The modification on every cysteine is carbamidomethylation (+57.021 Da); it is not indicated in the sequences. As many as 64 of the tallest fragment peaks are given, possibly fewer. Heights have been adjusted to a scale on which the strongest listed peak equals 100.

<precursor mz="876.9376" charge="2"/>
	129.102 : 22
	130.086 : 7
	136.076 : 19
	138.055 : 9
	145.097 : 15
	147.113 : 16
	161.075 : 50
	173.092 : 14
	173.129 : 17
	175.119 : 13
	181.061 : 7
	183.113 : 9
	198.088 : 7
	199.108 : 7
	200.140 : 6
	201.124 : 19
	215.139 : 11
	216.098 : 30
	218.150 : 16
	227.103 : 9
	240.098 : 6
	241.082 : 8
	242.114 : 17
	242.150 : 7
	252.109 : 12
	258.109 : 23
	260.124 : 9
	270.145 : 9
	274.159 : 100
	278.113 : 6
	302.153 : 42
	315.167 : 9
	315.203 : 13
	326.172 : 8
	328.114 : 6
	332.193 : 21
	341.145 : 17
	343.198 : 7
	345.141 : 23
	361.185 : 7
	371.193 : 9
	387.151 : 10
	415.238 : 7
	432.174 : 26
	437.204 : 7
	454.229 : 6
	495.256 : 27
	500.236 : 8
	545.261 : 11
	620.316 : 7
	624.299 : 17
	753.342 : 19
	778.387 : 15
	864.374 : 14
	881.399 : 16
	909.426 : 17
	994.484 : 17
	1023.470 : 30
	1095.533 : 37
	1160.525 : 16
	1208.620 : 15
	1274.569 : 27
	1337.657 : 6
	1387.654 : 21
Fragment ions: 1095.533: y9, 495.256: y4, 432.174: int SSQE, 345.141: int SQE, 129.102: y1-H2O, 332.193: y3, 753.342: y6, 201.124: b2, 136.076: Y immonium, 624.299: y5, 994.484: y8, 173.129: a2, 881.399: y7, 218.150: y2, 147.113: y1, 1208.620: y10, 864.374: y7-NH3, 545.261: b5, 387.151: int QEE, 270.145: b3-H2O, 371.193: int QEI, 183.113: b2-H2O, 315.167: y3-NH3, 500.236: int LQEE, 130.086: y1-NH3, 343.198: int TLQ, 200.140: y2-H2O, 1337.657: y11
ID: ISSQEITLQEEYNAK
Conf.: confident
Molecular formula: C75H121N19O29 | Calculated mass: 1751.8578 Da | Bond coverage: 12 of 14 | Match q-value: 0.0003 | Measured neutral mass: 1751.861 Da

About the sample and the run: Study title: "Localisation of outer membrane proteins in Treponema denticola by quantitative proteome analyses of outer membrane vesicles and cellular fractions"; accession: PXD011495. The sample comes from Treponema denticola ATCC 35405. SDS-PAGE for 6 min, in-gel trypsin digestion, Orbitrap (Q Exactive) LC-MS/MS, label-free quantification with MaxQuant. Sample conditions: strain: ATCC 35405. The protease used was trypsin. These are HCD spectra acquired on Q Exactive.